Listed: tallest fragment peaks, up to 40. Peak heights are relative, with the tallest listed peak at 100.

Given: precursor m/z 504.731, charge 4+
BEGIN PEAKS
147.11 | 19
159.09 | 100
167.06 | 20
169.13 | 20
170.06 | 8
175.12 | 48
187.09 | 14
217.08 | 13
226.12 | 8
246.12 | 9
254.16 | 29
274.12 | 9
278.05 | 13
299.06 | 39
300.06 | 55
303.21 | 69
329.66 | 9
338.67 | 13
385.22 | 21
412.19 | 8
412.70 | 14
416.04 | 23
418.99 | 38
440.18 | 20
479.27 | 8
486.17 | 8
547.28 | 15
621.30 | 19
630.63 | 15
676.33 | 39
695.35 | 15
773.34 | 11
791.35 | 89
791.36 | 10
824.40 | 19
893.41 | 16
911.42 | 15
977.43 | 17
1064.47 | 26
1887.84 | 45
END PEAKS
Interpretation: (+57.02)-APRPQSEESWDEEDKR - 85%
Calculated mass: 2014.8981 Da
Explained intensity: 58%
Cleavages seen: 10 of 15
Observed mass: 2014.895 Da
Order taken from the database: R3-P4, Q5-E8, E13-D14
Interpreted peaks: y_1 175.12; y_2 303.21; y_4 547.28; y_5 676.33; y_5^2+ 338.67; y_6 791.35; y_7 977.43; y_8 1064.47; y_15 1887.84; b_2 226.12; b_4 479.27; y_5-18^2+ 329.66; y_6-18 773.34; internal SE 217.08; internal SW-28 246.12; internal PR 254.16; internal SW 274.12; internal PRPQSE 695.35; imm. W 159.09

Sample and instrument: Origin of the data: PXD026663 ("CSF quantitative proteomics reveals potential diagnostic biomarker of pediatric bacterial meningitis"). The sample analysed here came from Homo sapiens. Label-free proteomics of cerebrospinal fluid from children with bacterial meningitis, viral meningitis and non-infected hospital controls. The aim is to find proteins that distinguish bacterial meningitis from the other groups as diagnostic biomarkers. Sample details: material: cerebrospinal fluid. The sample was digested using trypsin. The instrument was Q Exactive. These are deconvoluted peaks, so an ion of higher charge, the precursor included, can appear at its 1+ m/z.